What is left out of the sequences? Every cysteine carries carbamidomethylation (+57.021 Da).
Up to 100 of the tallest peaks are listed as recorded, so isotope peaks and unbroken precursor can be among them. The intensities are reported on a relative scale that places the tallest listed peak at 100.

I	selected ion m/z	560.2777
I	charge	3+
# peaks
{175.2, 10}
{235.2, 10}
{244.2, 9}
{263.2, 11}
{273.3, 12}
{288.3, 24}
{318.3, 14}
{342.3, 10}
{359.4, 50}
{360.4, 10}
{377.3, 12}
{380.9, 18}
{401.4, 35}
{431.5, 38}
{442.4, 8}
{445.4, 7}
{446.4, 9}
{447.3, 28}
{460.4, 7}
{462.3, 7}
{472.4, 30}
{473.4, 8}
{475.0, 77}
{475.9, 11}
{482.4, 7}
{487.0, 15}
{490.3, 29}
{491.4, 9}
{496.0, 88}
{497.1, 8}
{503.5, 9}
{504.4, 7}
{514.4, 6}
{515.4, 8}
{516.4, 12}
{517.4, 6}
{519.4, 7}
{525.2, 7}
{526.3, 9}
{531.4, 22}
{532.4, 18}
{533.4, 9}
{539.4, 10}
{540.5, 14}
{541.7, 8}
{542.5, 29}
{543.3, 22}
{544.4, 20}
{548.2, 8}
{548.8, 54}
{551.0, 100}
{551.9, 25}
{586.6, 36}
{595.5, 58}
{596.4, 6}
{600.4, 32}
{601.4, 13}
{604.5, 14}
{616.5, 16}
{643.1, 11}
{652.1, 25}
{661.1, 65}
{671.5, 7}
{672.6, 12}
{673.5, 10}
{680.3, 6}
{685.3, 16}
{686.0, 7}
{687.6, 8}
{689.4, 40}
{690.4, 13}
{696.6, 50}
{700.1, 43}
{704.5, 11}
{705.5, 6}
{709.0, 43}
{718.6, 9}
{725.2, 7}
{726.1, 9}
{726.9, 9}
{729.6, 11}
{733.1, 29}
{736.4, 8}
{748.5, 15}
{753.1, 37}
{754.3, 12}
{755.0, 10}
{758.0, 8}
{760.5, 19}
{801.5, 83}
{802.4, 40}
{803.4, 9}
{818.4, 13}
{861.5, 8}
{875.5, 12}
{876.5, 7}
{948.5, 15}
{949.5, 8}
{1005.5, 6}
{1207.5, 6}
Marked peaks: 175.2 = y1 | 235.2 = a2 | 263.2 = b2 | 288.3 = y2 | 342.3 = y3-NH3 | 359.4 = y3 | 360.4 = y3 isotope | 377.3 = b3 | 380.9 = y6++ | 431.5 = y7++ | 460.4 = b8++ | 462.3 = a4 | 472.4 = y4 | 473.4 = y4 isotope | 490.3 = b4 | 491.4 = b4 isotope | 496.0 = y8++ | 531.4 = b9-H2O++ | 540.5 = b9++ | 595.5 = y10++ | 600.4 = y5 | 601.4 = y5 isotope | 604.5 = b10++ | 652.1 = y11++ or b11-H2O++ | 661.1 = b11++ | 671.5 = b6-H2O | 689.4 = b6 | 690.4 = b6 isotope | 696.6 = b12++ | 709.0 = y12++ | 753.1 = b13++ | 760.5 = y6 | 818.4 = b7 | 861.5 = y7 | 1207.5 = b10
Assignment: DFNLAQETCQLAIR
Certainty: almost certain
Modifications: only the fixed ones | Molecular formula: C71H115N21O24S | Calculated mass: 1677.8145 Da | Matched intensity: 43% | Backbone bonds with an ion: 11 of 13 | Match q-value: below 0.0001

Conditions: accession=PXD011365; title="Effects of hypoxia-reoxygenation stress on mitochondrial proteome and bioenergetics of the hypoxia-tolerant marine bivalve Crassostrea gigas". The sample derives from Magallana gigas. Conditions of this sample: material: gill mitochondria; extract: phosphoprotein-enriched mitochondrial proteins. Digestion protease: trypsin. Fragments were measured at unit resolution, so match them within 0.5 m/z.